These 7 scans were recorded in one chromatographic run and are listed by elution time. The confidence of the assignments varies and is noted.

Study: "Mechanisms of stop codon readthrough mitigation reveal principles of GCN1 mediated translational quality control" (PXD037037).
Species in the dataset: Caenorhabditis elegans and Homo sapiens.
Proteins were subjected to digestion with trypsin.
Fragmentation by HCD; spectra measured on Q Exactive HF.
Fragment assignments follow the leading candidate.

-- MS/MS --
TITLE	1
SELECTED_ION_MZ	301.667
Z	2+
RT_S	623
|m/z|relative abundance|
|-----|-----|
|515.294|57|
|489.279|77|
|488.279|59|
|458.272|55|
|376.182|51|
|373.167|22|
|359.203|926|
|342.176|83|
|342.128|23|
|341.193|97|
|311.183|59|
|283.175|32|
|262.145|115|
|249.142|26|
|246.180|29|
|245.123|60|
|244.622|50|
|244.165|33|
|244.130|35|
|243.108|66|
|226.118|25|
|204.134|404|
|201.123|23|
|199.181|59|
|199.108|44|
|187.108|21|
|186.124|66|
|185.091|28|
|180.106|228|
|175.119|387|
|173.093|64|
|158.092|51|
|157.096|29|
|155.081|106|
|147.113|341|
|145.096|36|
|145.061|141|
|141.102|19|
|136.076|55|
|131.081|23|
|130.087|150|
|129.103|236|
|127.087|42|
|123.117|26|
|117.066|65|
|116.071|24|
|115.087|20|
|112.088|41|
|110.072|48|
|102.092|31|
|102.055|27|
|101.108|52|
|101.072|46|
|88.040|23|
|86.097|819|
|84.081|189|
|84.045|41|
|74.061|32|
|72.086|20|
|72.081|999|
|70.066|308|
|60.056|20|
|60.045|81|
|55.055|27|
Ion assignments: -
Rank 1: unidentified

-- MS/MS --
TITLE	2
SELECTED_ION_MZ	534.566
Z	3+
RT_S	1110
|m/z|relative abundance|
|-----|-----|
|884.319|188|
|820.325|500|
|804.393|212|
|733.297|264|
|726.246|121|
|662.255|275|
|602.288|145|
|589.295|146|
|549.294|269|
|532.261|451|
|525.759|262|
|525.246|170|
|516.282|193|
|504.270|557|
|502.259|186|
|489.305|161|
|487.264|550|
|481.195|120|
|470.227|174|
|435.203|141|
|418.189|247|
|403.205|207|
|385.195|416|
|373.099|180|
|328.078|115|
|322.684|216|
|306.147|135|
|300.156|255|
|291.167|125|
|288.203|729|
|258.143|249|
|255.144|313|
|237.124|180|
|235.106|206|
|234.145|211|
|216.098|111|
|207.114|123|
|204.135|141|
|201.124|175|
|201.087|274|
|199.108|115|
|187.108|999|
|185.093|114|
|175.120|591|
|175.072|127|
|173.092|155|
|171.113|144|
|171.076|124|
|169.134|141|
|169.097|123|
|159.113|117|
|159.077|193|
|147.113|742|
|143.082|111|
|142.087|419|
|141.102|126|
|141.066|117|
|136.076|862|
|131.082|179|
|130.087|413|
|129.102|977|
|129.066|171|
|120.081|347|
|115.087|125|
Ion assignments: -
Rank 1: no confident match

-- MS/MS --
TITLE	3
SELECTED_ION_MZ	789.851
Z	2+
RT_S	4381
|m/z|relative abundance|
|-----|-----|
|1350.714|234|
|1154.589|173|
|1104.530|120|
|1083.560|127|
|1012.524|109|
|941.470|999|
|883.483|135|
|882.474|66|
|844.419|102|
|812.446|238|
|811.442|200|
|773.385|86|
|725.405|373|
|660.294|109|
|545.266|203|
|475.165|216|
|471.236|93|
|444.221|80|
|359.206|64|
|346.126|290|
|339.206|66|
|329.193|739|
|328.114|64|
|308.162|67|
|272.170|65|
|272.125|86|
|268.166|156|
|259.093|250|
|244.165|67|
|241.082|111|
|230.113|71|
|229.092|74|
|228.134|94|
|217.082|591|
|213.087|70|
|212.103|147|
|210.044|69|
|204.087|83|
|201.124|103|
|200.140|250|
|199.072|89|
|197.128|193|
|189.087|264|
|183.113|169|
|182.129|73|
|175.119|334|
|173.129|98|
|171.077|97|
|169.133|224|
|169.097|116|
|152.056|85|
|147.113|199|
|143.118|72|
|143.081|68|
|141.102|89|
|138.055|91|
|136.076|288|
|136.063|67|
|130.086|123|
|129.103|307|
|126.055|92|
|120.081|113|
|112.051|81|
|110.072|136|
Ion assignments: -
Rank 1: none found

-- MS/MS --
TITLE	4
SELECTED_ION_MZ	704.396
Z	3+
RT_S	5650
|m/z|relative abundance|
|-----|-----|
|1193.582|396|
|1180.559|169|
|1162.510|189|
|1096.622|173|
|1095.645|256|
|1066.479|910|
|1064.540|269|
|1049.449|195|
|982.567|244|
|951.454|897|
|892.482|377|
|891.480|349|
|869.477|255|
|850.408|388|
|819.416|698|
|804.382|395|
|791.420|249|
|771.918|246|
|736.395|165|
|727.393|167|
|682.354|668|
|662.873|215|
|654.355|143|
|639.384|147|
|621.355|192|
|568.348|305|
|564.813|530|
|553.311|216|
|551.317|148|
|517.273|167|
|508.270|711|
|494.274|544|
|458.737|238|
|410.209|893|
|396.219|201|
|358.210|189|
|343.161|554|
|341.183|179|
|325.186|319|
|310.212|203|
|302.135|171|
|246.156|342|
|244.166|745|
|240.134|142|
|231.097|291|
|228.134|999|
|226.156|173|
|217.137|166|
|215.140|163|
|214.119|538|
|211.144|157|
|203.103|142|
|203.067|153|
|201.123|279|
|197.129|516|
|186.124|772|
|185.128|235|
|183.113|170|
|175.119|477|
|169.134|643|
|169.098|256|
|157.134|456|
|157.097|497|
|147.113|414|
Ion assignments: -
Rank 1: no reliable match

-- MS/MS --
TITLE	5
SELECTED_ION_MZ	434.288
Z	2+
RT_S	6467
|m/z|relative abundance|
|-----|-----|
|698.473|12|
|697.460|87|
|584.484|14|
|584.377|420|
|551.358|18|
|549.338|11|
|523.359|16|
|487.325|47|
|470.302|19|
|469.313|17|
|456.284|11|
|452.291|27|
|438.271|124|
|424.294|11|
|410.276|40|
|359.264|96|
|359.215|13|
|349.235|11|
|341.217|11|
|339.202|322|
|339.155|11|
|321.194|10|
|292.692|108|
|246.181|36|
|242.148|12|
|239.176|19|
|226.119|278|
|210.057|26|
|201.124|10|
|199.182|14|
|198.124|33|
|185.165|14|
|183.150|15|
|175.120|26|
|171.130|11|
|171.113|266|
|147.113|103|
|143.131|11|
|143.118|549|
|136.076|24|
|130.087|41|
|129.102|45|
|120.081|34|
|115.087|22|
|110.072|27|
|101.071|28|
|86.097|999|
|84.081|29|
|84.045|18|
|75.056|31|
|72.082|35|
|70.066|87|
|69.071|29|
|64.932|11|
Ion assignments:
y1+ +K: 147.113
y2+ +V: 246.181
y3+ +L: 359.264
y4+ +Q: 487.325
y5+ +P: 584.377
y5++: 292.692
y6+ +I: 697.460
y6++: 349.235
b2+ +GI: 171.113
y1-H2O+: 129.102
y1-NH3+: 130.087
y4-H2O+: 469.313
y4-NH3+: 470.302
a2+: 143.118
int PQ-CO: 198.124
int PQ: 226.119
int QL: 242.148
int IPQ: 339.202
int QLV: 341.217
int PQLV: 438.271
Imm-P: 70.066
Imm-V: 72.082
Imm-Q-NH3: 84.045
Imm-K-NH3: 84.081
Imm-L/I: 86.097
Imm-Q: 101.071
Rank 1: GIIPQLVK
Conf.: probable, 90%
Runners-up: none
Explained intensity: 88% | Cleavages seen: 6 of 7

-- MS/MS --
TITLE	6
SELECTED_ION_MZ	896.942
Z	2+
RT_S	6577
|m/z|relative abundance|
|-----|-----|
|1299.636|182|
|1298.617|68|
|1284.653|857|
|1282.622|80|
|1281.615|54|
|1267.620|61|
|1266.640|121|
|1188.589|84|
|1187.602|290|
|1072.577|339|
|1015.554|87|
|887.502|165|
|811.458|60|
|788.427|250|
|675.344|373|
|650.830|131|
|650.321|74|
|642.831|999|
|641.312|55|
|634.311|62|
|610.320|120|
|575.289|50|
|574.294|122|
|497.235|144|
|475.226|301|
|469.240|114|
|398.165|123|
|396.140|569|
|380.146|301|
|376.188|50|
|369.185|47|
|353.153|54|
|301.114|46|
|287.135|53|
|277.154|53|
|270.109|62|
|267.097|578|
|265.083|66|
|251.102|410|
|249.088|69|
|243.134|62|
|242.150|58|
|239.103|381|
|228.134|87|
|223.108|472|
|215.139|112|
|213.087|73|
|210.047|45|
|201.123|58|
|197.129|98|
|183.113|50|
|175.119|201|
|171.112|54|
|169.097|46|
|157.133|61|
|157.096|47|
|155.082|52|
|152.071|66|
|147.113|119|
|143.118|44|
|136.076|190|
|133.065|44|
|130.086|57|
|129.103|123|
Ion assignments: -
Rank 1: unassigned

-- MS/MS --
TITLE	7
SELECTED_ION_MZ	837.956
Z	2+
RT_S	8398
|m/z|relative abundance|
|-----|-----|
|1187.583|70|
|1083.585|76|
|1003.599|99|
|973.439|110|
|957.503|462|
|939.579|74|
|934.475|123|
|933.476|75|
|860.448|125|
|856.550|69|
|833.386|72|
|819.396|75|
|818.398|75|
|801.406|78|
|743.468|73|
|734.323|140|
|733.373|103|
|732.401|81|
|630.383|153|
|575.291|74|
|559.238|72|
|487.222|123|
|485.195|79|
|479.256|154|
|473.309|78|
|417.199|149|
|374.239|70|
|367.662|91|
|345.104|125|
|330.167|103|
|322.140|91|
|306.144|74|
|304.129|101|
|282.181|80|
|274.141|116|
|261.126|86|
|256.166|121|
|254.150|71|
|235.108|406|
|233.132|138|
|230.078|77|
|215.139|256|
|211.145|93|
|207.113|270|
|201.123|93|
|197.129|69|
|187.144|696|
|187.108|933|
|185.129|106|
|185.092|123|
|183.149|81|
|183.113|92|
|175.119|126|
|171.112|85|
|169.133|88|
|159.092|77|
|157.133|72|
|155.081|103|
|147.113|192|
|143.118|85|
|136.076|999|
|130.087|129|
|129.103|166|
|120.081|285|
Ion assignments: -
Rank 1: no confident match
Some peaks fit a peptide that may have been co-isolated: M[Oxidation]IDNPFVASYAVTEPGAGSDVAGVK [z=3] - y1+ 147.113, b2+ 261.126, y4+ 374.239, y5+ 473.309, b6+ 734.323, b7+ 833.386, y10+ 860.448, y11+ 957.503, y13+ 1187.583